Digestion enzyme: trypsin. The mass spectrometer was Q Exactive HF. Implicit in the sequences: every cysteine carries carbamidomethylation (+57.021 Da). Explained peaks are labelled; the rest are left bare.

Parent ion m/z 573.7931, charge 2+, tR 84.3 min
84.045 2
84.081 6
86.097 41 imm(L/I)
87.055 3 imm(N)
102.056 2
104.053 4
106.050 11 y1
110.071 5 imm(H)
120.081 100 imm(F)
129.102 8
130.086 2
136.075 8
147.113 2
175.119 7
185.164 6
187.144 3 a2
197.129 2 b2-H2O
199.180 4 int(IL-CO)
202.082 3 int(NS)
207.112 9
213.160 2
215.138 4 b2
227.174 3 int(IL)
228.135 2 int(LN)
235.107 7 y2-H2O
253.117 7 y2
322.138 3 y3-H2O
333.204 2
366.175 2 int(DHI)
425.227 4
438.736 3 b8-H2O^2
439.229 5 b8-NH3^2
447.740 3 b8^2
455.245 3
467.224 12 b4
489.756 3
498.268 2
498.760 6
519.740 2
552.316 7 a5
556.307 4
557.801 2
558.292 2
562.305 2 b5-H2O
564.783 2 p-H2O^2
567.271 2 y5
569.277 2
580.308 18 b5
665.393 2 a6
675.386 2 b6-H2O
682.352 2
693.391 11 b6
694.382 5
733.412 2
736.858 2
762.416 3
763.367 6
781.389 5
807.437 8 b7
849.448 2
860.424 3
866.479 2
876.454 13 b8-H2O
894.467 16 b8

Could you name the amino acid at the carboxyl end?
It is serine (S).

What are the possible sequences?
LTDHILNSFS
Assignment confidence: high, 99%

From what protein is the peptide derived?
Nitroreductase (BATR1942_15900, A0ABN3ZDM7), residues 166 to 175.